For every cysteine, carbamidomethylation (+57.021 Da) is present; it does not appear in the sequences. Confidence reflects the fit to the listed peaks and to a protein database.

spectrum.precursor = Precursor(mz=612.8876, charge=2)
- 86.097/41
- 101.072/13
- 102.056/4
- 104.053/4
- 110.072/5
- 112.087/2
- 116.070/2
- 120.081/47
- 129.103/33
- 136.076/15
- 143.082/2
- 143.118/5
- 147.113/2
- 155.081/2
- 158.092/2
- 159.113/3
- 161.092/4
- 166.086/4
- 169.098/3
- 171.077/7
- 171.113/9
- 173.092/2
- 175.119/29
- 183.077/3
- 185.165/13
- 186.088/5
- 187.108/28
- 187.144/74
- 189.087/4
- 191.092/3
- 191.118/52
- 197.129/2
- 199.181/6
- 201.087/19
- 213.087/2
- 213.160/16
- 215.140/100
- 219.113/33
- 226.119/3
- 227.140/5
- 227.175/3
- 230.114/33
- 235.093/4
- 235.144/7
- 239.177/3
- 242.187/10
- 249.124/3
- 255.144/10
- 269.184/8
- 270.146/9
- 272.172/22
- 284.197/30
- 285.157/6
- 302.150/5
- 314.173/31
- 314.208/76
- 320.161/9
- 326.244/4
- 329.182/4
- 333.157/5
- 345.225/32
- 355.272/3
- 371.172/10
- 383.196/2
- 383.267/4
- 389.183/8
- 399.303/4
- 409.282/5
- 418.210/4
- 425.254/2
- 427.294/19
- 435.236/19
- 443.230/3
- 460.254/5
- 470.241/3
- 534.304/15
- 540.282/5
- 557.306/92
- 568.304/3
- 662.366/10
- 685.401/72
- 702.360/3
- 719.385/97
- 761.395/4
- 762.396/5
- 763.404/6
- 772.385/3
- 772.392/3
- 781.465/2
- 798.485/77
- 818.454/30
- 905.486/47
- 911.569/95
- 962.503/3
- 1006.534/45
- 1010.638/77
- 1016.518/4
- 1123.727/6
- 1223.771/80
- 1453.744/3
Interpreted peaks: b2 (215.140), y8 (911.569), y5 (557.306), y9 (1010.638), y7 (798.485), b3 (314.208), a2 (187.144), y6 (685.401), imm. L/I (86.097), y3 (345.225), y1 (175.119), b4 (427.294), int. LV (213.160), int. LV-CO (185.165), int. LK (242.187), int. AV (171.113), int. LL-CO (199.181), y10 (1123.727), y5-NH3 (540.282), int. AV-CO (143.118), b4-H2O (409.282), y4 (460.254), int. LVL (326.244), b7++ (383.267), int. LLK (355.272), y4-NH3 (443.230), int. LL (227.175), imm. R-NH3 (112.087), y1-NH3 (158.092), int. PD (213.087), b2-H2O (197.129), int. PDAV (383.196), y7-NH3 (781.465)
Peptide call: TLVLLKPDAVR [0.99]
Modified residues: none; Calculated mass: 1223.7602 Da; Explained intensity: 50%; Backbone bonds with an ion: 9 of 10; Taxon: Streptomyces rimosus; Measured neutral mass: 1223.761 Da; Order not shown by the fragments: A9-V10

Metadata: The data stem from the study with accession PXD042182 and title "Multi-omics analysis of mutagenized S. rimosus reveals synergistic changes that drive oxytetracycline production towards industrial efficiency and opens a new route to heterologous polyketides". The sample was obtained from Streptomyces rimosus subsp. rimosus. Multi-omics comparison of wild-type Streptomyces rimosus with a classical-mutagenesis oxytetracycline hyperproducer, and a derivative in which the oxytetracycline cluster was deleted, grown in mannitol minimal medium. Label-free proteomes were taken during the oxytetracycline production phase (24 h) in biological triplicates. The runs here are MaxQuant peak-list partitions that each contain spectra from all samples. Recorded for this sample: material: cells. Proteins were subjected to digestion with trypsin. Acquisition instrument: Q Exactive HF. Where isotope peaks gave a fragment's charge, it was converted to its singly charged m/z.